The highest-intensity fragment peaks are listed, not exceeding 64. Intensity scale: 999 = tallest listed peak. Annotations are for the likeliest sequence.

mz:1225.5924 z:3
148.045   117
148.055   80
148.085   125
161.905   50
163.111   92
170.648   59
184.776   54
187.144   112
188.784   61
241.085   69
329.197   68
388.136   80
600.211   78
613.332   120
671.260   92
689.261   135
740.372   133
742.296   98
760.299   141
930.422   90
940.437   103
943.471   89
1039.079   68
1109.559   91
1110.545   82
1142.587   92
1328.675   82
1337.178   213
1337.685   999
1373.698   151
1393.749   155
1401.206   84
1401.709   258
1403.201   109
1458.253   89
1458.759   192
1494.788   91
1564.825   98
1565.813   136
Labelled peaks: nothing assigned
Peptide matches: no confident match
Neutral mass: 3673.755 Da

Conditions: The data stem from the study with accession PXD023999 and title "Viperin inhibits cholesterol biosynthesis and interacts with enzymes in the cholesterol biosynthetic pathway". Organism of origin: Homo sapiens. Sample conditions: strain: HEK293T; material: cells; genotype: 3x-FLAG-viperin overexpression; treatment: anti-FLAG pull-down; extract: anti-FLAG immunoprecipitation. Digest: trypsin. These are HCD spectra acquired on Orbitrap Fusion.